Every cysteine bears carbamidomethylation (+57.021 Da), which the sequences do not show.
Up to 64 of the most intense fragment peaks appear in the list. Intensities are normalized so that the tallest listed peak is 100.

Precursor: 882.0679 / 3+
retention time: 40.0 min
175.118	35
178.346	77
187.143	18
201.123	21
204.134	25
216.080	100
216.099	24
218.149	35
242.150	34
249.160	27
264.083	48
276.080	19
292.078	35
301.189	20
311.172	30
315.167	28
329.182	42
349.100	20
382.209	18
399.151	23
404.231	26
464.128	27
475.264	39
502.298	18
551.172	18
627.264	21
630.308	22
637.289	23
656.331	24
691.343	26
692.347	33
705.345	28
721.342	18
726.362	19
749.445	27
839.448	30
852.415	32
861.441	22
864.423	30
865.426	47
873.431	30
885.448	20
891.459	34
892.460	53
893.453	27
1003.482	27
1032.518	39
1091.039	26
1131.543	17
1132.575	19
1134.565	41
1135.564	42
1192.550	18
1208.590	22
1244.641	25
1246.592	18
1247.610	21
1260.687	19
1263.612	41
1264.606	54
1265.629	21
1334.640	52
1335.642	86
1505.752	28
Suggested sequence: CMGDPDADLDNPVLKEEQDAQVGK
ID confidence: good, 90%
Other contenders: n/a
Molecular formula: C108H174N30O43S2
Theoretical neutral mass: 2643.1792 Da
Error: +1.0 ppm
Intensity explained: 13%
Cleavages seen: 7 of 23
Observed mass: 2643.182 Da
Order not fixed by the main ion series: C1-M2, P5-V13, L14-K15, E16-D19, A20-V22, G23-K24
Peak annotations: 204.134 (y2) | 264.083 (a2) | 292.078 (b2) | 349.100 (b3) | 464.128 (b4) | 502.298 (y5) | 1003.482 (y9) | 1091.039 (y20++) | 1244.641 (y11)
Likely co-fragmented peptide: VSAGLAENQSLSEAWAK, charge 2, m/z 880.95; its peaks: 218.149 (y2) | 315.167 (b4) | 404.231 (y3) | 475.264 (y4) | 691.343 (y6) | 891.459 (y8)

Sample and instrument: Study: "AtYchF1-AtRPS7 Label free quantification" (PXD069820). Origin (species): Arabidopsis thaliana. Sample details: material: whole seedlings; time: 11 days old. Proteins were proteolysed with trypsin. Acquired on Orbitrap Fusion Lumos with HCD.